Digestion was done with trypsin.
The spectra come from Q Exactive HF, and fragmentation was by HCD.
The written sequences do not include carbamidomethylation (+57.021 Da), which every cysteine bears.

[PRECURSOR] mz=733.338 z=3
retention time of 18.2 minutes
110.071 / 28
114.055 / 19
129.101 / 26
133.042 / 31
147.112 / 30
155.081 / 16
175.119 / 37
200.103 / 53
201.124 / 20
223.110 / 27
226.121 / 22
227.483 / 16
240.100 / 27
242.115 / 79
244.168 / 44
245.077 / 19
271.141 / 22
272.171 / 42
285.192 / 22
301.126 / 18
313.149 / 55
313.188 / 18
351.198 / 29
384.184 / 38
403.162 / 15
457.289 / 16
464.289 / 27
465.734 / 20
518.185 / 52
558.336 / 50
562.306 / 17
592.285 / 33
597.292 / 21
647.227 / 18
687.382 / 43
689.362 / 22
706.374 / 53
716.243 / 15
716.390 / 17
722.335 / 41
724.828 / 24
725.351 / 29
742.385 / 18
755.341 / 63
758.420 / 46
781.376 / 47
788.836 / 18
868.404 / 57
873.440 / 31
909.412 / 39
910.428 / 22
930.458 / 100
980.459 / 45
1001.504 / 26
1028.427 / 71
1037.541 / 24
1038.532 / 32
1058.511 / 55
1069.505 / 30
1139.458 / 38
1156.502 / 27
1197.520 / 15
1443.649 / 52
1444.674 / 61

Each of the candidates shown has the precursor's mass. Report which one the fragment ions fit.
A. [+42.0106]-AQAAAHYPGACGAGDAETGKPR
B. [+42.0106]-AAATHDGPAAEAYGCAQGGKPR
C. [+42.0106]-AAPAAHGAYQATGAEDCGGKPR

A
Totals of matched b and y ions: 22 for A, 7 for B and 6 for C.

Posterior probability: 99%
Fragment matches: 175.119 (y(1) +R) | 272.171 (y(2) +P) | 457.289 (y(4) +GK) | 558.336 (y(5) +T) | 687.382 (y(6) +E) | 758.420 (y(7) +A) | 873.440 (y(8) +D) | 930.458 (y(9) +G) | 465.734 (y(9)^2) | 1001.504 (y(10) +A) | 1058.511 (y(11) +G) | 1443.649 (y(15)) | 722.335 (y(15)^2) | 114.055 (b(1) +[+42.0106]-A) | 242.115 (b(2) +Q) | 313.149 (b(3) +A) | 384.184 (b(4) +A) | 592.285 (b(6) +AH) | 755.341 (b(7) +Y) | 909.412 (b(9) +PG) | 980.459 (b(10) +A) | 1197.520 (b(12) +CG) | 155.081 (int PG) | 200.103 (int QA) | 271.141 (int QAA) | 110.071 (H immonium) | 133.042 (C(cam) immonium)